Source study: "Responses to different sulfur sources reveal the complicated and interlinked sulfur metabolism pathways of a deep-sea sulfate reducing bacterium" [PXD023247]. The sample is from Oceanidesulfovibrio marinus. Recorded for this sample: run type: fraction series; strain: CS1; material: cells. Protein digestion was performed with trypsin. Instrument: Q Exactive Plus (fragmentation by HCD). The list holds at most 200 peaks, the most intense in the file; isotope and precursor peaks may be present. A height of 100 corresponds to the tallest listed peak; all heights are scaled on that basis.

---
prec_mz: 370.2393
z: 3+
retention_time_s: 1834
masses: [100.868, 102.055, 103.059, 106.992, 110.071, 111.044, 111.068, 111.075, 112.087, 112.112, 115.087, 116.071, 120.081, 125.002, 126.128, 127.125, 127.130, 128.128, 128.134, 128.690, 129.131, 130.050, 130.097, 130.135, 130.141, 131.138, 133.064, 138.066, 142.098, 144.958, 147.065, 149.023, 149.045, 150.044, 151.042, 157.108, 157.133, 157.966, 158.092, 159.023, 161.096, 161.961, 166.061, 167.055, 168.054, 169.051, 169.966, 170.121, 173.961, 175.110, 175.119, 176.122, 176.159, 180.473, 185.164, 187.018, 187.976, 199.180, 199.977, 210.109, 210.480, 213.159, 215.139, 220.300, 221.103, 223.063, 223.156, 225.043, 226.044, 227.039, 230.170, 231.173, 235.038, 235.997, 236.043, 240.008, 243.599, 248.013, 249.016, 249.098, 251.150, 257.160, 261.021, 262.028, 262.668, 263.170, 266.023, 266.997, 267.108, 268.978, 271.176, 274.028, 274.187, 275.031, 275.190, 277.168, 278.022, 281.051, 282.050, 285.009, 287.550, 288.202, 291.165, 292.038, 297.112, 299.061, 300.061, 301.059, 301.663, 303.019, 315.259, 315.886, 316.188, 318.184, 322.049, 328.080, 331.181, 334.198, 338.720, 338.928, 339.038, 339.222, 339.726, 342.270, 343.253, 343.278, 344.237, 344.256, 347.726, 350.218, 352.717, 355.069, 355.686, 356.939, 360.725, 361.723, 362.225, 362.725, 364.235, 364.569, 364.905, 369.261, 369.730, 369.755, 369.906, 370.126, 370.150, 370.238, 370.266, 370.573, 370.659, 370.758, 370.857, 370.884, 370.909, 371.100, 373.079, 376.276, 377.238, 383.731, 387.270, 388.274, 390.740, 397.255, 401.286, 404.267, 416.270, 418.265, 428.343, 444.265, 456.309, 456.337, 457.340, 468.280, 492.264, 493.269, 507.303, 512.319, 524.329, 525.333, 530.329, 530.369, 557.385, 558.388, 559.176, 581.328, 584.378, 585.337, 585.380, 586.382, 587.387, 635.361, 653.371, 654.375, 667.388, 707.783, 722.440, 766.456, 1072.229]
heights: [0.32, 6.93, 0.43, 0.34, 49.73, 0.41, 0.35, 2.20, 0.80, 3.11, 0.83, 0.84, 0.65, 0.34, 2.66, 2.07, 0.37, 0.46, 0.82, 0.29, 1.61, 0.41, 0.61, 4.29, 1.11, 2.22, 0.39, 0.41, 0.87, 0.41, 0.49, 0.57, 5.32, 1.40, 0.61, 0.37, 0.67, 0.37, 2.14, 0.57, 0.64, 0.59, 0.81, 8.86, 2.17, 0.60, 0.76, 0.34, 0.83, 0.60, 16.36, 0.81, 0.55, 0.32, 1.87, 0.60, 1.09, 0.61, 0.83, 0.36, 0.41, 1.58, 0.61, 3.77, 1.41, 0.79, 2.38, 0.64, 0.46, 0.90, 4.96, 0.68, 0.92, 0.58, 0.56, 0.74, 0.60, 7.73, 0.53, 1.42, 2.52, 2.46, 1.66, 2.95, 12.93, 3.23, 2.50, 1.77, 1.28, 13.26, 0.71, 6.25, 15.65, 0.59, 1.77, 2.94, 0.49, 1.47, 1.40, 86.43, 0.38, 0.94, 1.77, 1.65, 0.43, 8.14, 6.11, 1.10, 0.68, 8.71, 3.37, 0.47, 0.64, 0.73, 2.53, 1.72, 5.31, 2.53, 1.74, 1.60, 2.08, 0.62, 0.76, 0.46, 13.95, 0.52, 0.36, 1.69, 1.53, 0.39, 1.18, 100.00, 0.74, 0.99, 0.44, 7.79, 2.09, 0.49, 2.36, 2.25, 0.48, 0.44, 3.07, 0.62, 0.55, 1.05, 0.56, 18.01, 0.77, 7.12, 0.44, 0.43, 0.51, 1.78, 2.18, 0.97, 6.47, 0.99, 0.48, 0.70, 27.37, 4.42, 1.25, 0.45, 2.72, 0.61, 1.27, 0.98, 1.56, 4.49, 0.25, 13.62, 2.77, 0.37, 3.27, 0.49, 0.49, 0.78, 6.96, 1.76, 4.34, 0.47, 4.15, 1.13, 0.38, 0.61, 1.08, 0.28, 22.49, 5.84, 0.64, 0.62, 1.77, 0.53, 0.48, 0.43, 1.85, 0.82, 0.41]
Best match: [TMT6plex]-LLEHIVR, 50% / [TMT6plex]-LLEHLVR, 50%
Ions assigned, taking the likeliest candidate: y1 175.119, y2 274.187, y3 387.270, y4 524.329, y4²⁺ 262.668, y5 653.371, y6 766.456, y6²⁺ 383.731, b1 343.253, b2 456.337, b3 585.380, b4 722.440, b4²⁺ 361.723, b5²⁺ 418.265, y1-H2O 157.108, y1-NH3 158.092, y2-NH3 257.160, y3-H2O 369.261, y4-NH3 507.303, y5-H2O 635.361, y5-H2O²⁺ 318.184, b4-H2O²⁺ 352.717, a1 315.259, a2 428.343, a3 557.385, p-H2O³⁺ 364.235, p³⁺ 370.238, internal-HIV 350.218, immonium E 102.055, immonium H 110.071, immonium R-NH3 112.087, cleaved tag 230.170, reporter 126.128, reporter 127.125, reporter 127.130, reporter 128.128, reporter 128.134, reporter 129.131, reporter 130.135, reporter 130.141, reporter 131.138, immonium E iso1 103.059, immonium H iso1 111.075, y1 iso1 176.122, cleaved tag iso1 231.173, y4²⁺ iso1 263.170, y2 iso1 275.190, b1 iso1 344.256, b4²⁺ iso1 362.225, b4²⁺ iso2 362.725, p-H2O³⁺ iso1 364.569, p-H2O³⁺ iso2 364.905, p³⁺ iso1 370.573, y3 iso1 388.274, b2 iso1 457.340, y4 iso1 525.333, a3 iso1 558.388, b3 iso1 586.382, b3 iso2 587.387, y5 iso1 654.375